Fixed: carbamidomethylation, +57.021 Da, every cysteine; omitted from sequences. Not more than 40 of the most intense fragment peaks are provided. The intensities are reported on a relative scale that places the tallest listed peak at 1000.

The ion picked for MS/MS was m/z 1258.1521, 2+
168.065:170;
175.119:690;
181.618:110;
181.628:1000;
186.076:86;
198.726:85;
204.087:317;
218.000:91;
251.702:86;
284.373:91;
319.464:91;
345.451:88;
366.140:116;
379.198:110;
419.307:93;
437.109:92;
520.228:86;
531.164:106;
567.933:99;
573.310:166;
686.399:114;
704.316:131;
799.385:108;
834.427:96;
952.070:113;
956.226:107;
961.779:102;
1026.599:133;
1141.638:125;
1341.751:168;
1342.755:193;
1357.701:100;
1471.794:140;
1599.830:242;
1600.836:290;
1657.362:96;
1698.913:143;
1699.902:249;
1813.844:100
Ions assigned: y1+ +R 175.119, y5+ 573.310, y6+ +L 686.399, y9+ +INL 1026.599, y10+ +D 1141.638, y12+ +SL 1341.751, y14+ +EE 1599.830, y15+ +V 1698.913, b7+ 704.316, b8-H2O+ 799.385, y12+ isotope 1342.755, y14+ isotope 1600.836
Interpretation: TSGDTLELVEESLDINLLNNAVR
P(correct): 0.90
Other possibilities: none
Chemical formula: C106H179N29O41
Error: +3.3 ppm
Intensity explained: 38%
Bonds covered: 9 of 22
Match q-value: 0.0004
Neutral mass: 2514.290 Da
Residues whose order the peaks leave open: T1-E7, S12-L13, I15-L17, N19-V22

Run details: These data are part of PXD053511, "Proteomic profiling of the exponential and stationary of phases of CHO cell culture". Biological source: Cricetulus griseus. Cells treated briefly with cycloheximide, pelleted, RIPA lysis with sonication, semi-automated SP3 tryptic digestion; nano-LC C18 (50 cm PepMap) 140 min gradient, Orbitrap Eclipse positive-mode DDA with HCD, Orbitrap MS2. Sample details: strain: CHO-K1GS (non-antibody producing); material: cell pellet; medium: CD FortiCHO with 4 mM L-glutamine; treatment: cycloheximide before harvest; dose: 100 µg/ml for 5 min; time: 96 h (exponential phase). Proteins were cut into peptides with trypsin. The fragmentation method was HCD, and the measurements were made on Orbitrap Eclipse.